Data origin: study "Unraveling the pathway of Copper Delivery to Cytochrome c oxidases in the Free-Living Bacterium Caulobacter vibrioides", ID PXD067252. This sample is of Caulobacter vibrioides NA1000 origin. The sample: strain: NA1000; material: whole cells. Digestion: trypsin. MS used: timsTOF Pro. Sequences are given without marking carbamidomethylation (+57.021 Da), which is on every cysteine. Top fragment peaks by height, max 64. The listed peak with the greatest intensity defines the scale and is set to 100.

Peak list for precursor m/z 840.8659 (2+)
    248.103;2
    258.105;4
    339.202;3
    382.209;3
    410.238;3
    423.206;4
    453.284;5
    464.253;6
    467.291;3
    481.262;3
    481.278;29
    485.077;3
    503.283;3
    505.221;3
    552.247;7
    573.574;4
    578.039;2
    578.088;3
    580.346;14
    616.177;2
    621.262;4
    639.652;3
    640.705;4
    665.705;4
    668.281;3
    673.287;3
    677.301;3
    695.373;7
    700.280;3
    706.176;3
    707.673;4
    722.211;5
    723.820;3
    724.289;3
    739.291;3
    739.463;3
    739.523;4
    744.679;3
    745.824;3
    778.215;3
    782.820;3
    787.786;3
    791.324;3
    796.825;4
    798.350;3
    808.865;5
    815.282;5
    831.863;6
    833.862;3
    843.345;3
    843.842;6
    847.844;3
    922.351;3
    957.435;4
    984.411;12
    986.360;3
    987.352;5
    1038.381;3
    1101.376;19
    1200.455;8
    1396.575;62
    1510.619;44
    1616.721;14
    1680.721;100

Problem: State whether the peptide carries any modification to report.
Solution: Yes, modified as follows: oxidation on M8 and oxidation on M13.

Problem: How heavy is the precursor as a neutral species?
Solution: 1679.717 Da. Working: subtract the proton mass 1.00728 from the m/z, then multiply by 2.

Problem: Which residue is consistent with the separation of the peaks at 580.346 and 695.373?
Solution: Difference 115.027, in line with aspartate (D) (residue mass 115.027).

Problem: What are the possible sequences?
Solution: VANPVVDM(+15.99)DGDEM(+15.99)TR
Reliability: secure, 99%
Alternatives: none close

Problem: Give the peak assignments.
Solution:
- prec, 1680.721
- y12, 1396.575
- y13, 1510.619
- b5, 481.278
- y9, 1101.376
- b6, 580.346
- y10, 1200.455
- y4, 552.247
- b7, 695.373
- b5-17, 464.253
- prec-18^2+, 831.863
- prec-64^2+, 808.865
- a5, 453.284
- y3, 423.206
- b9, 957.435
- int(PVVDM(+15.99)D), 673.287
- y8, 986.360
- int(NPVV), 410.238
- y14^2+, 791.324
- y14-17^2+, 782.820
- b4, 382.209
- y6, 724.289